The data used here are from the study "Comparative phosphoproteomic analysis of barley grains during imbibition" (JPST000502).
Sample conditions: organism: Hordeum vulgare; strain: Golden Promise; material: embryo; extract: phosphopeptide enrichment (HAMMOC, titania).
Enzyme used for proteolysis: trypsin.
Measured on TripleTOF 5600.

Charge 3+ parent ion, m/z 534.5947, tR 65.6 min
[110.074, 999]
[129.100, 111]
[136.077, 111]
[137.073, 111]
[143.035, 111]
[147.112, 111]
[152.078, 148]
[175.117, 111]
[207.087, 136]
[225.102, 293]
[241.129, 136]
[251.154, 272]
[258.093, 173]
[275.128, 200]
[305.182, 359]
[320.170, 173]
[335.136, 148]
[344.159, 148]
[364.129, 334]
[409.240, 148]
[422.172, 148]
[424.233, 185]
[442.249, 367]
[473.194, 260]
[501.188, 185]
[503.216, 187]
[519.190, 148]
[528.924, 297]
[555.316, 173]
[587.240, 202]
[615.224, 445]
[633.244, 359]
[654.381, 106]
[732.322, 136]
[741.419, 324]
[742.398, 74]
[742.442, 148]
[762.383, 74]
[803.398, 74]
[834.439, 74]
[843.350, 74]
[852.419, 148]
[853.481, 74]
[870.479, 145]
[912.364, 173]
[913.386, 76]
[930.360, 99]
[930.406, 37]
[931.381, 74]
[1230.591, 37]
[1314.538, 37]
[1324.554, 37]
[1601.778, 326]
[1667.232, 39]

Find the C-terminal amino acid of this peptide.
K = lysine.

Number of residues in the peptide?
14 residues in total.

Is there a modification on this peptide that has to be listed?
No.

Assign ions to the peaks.
y1-H2O 129.100 | y1 147.112 | y3 305.182 | b3-H2O 364.129 | b7-H2O²⁺ 422.172 | y4-H2O 424.233 | y4 442.249 | b4-H2O 501.188 | b4 519.190 | p-NH3³⁺ 528.924 | y5 555.316 | b5-H2O 615.224 | b5 633.244 | y6 654.381 | y7 741.419 | b7-H2O 843.350 | y8 870.479 | b8-H2O 930.360

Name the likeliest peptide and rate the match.
EDHHNVESVLHSAK [confident, 99%]

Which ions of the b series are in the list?
b4 and b5.